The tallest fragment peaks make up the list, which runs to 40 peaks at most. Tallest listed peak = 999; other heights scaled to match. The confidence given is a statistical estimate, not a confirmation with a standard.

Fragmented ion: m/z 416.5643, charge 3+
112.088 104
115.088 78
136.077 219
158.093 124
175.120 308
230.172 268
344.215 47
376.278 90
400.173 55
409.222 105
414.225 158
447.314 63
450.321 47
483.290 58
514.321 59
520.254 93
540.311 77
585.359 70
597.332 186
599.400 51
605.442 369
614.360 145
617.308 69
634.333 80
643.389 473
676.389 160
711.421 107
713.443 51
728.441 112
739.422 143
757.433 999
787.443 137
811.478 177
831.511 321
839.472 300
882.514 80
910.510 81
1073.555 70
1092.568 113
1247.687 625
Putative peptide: [+229.1629]-RGGGGPQAYR (99%)
Modified residues: a TMT 6/10/11-plex tag on the N-terminus | Calculated mass: 1246.6734 Da | Mass error: -1.8 ppm | Matched intensity: 45% | Cleavages seen: 4 of 9 | Species: Cupriavidus necator | Order not fixed by the main ion series: R1-G5, P6-Q7
Interpreted peaks: {"imm. R-NH3": 112.09, "imm. Y": 136.08, "y(1)-NH3": 158.09, "y(1)": 175.12, "tag ion": 230.17, "y(3)": 409.22, "b(3)-NH3": 483.29, "y(4)-NH3": 520.25, "b(4)-NH3": 540.31, "b(5)-NH3": 597.33, "b(5)": 614.36, "y(5)-NH3": 617.31, "y(5)": 634.33, "a(7)": 811.48, "b(7)": 839.47, "a(8)": 882.51, "b(8)": 910.51, "p": 1247.69}

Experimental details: The sample under study is from Cupriavidus necator H16. Conditions of this sample: strain: H16; material: cells. Enzyme: trypsin. Source instrument: Q Exactive. The software merged each recognised isotope cluster into one peak at charge 1.